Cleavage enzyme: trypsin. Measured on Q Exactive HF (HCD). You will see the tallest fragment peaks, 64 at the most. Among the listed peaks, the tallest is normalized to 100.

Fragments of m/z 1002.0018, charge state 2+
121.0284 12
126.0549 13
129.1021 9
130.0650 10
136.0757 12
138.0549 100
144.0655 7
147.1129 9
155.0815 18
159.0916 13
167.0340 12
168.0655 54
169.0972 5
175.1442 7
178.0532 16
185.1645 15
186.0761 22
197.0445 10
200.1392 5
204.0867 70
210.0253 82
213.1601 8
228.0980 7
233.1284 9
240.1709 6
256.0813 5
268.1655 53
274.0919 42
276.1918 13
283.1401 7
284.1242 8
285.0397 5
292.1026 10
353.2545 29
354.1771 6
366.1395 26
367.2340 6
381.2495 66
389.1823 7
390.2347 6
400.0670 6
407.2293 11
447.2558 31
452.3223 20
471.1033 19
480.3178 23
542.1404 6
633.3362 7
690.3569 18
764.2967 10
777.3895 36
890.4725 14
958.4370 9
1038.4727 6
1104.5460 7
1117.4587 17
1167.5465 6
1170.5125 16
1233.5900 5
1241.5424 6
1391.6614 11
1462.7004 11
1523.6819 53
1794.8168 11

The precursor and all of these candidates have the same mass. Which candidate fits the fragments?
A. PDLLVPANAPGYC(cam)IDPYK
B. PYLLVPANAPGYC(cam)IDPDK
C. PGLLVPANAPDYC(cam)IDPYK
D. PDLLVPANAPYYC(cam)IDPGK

Select C (PGLLVPANAPDYC(cam)IDPYK). Per candidate, the matched b and y ions number 3 for A, 1 for B, 10 for C and 1 for D.

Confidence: 99%
Fragment ions: b4 at 381.25, b3 at 268.17, y13 at 1523.68, a4 at 353.25, b5 at 480.32, a5 at 452.32, b2 at 155.08, y9 at 1170.51, imm. Y at 136.08, y3 at 407.23, int PDYC(cam)ID at 764.30, y1 at 147.11, y7 at 958.44, y1-H2O at 129.10, int APD at 284.12, int PAN at 283.14, a3 at 240.17, y10 at 1241.54, int PANA at 354.18